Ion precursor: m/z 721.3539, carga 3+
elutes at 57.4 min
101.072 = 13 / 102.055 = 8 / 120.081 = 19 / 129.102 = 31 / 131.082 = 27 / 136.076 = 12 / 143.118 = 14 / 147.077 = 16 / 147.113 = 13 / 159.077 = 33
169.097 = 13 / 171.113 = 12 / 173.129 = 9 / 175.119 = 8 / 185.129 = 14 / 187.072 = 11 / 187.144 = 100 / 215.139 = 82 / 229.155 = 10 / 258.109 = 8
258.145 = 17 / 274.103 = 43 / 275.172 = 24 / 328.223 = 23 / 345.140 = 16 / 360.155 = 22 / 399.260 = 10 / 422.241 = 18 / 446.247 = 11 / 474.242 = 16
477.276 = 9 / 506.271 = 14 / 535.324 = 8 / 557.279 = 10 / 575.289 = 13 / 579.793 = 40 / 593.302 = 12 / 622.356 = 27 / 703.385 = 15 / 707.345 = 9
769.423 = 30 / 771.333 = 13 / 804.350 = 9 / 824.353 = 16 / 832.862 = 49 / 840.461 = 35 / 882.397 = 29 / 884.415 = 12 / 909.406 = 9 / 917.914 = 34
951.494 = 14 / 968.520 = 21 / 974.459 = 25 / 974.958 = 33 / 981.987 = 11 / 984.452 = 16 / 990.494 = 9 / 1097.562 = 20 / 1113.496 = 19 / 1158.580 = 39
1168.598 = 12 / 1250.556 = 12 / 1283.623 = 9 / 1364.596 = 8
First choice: TLLAVGGWNHENYNSPFSR (confidence 99%)
Precursor mass error: +2.7 ppm
Intensity explained: 47%
Bonds covered: 13 of 18
Measured neutral mass: 2161.040 Da
Order taken from the database: T1-L2, G7-W8, N12-Y13, P16-S18
Explained peaks: 187.144 [a2] | 215.139 [b2] | 832.862 [y14++] | 917.914 [y16++] | 974.958 [y17++ isotope] | 882.397 [y15++] | 974.459 [y17++] | 328.223 [b3] | 1113.496 [y9] | 120.081 [Imm-F] | 824.353 [y14-NH3++] | 984.452 [y8] | 143.118 [internal AV-CO] | 185.129 [internal LA] | 506.271 [y4] | 575.289 [y5-H2O] | 136.076 [Imm-Y] | 1250.556 [y10] | 171.113 [internal AV] | 593.302 [y5] | 399.260 [b4] | 707.345 [y6] | 804.350 [y13++] | 909.406 [y16-NH3++] | 102.055 [Imm-E] | 175.119 [y1] | 1364.596 [y11]

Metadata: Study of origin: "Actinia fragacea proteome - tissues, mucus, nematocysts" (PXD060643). The sample analysed here came from Actinia fragacea. Digestion: trypsin. Instrument: Q Exactive HF; fragmentation: HCD.